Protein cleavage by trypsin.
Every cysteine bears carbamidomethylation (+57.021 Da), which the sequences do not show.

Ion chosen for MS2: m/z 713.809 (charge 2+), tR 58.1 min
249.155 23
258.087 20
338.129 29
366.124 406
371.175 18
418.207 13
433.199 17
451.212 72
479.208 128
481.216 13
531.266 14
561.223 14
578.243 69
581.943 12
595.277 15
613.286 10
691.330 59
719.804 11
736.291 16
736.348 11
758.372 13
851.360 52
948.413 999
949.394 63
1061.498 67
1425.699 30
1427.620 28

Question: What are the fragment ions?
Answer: 578.243 -> y4; 691.330 -> y5 +I; 851.360 -> y6 +C; 948.413 -> y7 +P; 1061.498 -> y8 +I; 366.124 -> b3 +SDY; 479.208 -> b4 +I; 736.291 -> b6 +PC; 561.223 -> y4-NH3; 338.129 -> a3; 451.212 -> a4; 258.087 -> PC internal; 371.175 -> IPC internal

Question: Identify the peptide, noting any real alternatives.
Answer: SDYIPCICWGR
Confidence: 0.99
Also possible: -

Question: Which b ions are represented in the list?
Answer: b3, b4 and b6.

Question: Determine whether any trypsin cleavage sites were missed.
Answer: It has none.

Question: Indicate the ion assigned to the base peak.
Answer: The peak at m/z 948.413 belongs to y7, i.e. the last 7 residues (PCICWGR), charge 1+.